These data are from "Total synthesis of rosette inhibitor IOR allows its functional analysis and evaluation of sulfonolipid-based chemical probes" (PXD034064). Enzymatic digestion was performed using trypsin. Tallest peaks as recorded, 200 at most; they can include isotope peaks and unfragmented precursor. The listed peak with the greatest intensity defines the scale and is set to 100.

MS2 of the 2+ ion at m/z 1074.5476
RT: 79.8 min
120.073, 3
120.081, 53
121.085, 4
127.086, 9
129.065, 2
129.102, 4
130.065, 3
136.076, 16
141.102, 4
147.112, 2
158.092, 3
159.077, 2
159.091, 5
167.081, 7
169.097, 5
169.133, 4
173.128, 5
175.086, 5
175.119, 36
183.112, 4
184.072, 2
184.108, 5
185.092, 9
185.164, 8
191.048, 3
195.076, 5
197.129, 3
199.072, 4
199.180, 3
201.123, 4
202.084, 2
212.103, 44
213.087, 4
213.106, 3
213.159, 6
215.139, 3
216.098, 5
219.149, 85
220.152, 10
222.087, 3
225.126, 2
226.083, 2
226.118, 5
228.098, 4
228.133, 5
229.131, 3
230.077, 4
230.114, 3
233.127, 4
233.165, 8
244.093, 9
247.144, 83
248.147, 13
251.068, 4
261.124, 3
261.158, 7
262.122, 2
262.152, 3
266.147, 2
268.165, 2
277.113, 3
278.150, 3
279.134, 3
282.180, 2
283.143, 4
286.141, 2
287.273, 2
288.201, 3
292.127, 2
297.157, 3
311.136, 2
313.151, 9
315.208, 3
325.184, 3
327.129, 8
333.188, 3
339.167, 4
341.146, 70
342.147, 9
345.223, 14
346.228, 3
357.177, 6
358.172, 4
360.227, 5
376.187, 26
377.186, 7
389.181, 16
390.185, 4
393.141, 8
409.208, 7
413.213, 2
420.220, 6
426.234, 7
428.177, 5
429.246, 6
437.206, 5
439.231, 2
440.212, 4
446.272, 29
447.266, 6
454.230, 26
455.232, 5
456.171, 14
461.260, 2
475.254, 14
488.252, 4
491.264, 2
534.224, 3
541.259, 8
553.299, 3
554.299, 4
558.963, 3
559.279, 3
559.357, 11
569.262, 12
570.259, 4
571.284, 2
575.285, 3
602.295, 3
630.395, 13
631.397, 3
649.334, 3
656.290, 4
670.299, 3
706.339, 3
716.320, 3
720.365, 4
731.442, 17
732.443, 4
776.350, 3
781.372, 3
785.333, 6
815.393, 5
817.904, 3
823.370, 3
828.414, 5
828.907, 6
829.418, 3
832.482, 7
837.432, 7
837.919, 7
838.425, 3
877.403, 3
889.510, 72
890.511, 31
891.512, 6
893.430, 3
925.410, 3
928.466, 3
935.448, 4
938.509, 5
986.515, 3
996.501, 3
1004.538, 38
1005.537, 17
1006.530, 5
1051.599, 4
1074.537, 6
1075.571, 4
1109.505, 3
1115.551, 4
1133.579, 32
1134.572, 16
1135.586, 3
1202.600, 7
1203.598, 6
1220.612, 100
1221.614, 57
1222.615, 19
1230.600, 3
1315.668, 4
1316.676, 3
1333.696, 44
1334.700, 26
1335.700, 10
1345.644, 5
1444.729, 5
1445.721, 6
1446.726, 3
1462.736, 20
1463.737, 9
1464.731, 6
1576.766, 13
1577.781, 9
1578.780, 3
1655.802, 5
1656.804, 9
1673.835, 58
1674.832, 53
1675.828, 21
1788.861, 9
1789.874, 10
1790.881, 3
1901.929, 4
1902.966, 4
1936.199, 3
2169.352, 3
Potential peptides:
1) VFLDPNELSEDGTTAITGIR, probability 0.99
Elemental formula: C93H150N24O34
Calculated monoisotopic mass: 2147.0746 Da
Mass error: +2.8 ppm
Explained intensity: 74%
Cleavages seen: 17 of 19
Protein: Prolyl endopeptidase (PTSG_05063, F2U9E8)
Species: Salpingoeca rosetta
Observed mass: 2147.081 Da
Order taken from the database: V1-F2, P5-N6
Assignments:
* 175.119 = y1
* 288.201 = y2
* 345.223 = y3
* 446.272 = y4
* 559.357 = y5
* 630.395 = y6
* 731.442 = y7
* 832.482 = y8
* 889.510 = y9
* 1004.538 = y10
* 1133.579 = y11
* 1220.612 = y12
* 1333.696 = y13
* 1462.736 = y14
* 1673.835 = y16
* 1788.861 = y17
* 1901.929 = y18
* 247.144 = b2
* 360.227 = b3
* 475.254 = b4
* 815.393 = b7
* 158.092 = y1-NH3
* 429.246 = y4-NH3
* 1202.600 = y12-H2O
* 602.295 = y12-NH3++
* 1444.729 = y14-H2O
* 1445.721 = y14-NH3
* 1656.804 = y16-NH3
* 828.414 = y16-H2O++
* 828.907 = y16-NH3++
* 229.131 = b2-H2O
* 554.299 = b5-H2O
* 219.149 = a2
* 1074.537 = prec++
* 159.077 = int GT
* 173.128 = int LS-CO
* 183.112 = int LS-H2O
* 184.108 = int PN-CO
* 185.092 = int DP-CO
* 197.129 = int IT-H2O
* 201.123 = int LS
* 212.103 = int PN
* 213.087 = int DP
* 215.139 = int IT
* 216.098 = int NE-CO
* 226.083 = int NE-H2O
* 233.165 = int FL-CO
* 244.093 = int NE
* 261.158 = int FL
* 327.129 = int DPN
* 339.167 = int NEL-H2O
* 341.146 = int PNE
* 357.177 = int NEL
* 376.187 = int FLD
* 440.212 = int LDPN
* 454.230 = int PNEL
* 456.171 = int DPNE
* 541.259 = int PNELS
* 120.081 = imm. F
* 121.085 = imm. F isotope
* 213.106 = int PN isotope
* 220.152 = a2 isotope
* 248.147 = b2 isotope
* 342.147 = int PNE isotope
* 346.228 = y3 isotope
* 455.232 = int PNEL isotope
* 631.397 = y6 isotope
* 732.443 = y7 isotope
* 890.511 = y9 isotope
* 891.512 = y9 2nd isotope
* 1005.537 = y10 isotope
* 1203.598 = y12-H2O isotope
* 1221.614 = y12 isotope
* 1222.615 = y12 2nd isotope
* 1334.700 = y13 isotope
* 1335.700 = y13 2nd isotope
* 1446.726 = y14-NH3 isotope
* 1463.737 = y14 isotope
* 1464.731 = y14 2nd isotope
* 1674.832 = y16 isotope
* 1675.828 = y16 2nd isotope
* 1789.874 = y17 isotope
* 1790.881 = y17 2nd isotope